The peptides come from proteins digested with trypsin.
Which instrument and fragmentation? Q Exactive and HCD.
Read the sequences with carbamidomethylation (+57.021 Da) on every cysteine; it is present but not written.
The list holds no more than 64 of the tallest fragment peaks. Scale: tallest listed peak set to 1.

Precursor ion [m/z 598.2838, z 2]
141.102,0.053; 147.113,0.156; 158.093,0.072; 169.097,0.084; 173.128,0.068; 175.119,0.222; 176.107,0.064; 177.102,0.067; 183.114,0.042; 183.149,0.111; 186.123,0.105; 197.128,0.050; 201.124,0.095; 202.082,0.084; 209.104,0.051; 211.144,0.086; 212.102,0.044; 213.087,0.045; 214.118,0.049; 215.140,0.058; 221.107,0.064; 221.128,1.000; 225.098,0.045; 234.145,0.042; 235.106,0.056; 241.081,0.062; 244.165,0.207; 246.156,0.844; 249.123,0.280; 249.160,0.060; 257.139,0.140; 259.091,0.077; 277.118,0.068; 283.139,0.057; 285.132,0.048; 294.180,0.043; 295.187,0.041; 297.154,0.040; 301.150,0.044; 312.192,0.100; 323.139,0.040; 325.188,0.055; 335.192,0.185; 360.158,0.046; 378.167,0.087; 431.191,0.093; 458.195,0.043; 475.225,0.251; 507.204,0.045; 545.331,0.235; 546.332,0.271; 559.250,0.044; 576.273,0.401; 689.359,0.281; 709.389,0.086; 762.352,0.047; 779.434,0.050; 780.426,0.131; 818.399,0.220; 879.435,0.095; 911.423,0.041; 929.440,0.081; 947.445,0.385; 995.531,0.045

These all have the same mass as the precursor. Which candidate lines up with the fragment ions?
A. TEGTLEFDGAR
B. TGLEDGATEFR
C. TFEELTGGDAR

Option C.

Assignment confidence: 99%
Matched peaks:
158.093,y1-NH3
175.119,y1
197.128,internal LT-H2O
215.140,internal LT
221.128,a2
241.081,internal EE-H2O
246.156,y2
249.123,b2
259.091,internal EE
277.118,internal FE
360.158,b3-H2O
378.167,b3
458.195,y5-NH3
475.225,y5
507.204,b4
559.250,y6-NH3
576.273,y6
689.359,y7
818.399,y8
929.440,y9-H2O
947.445,y9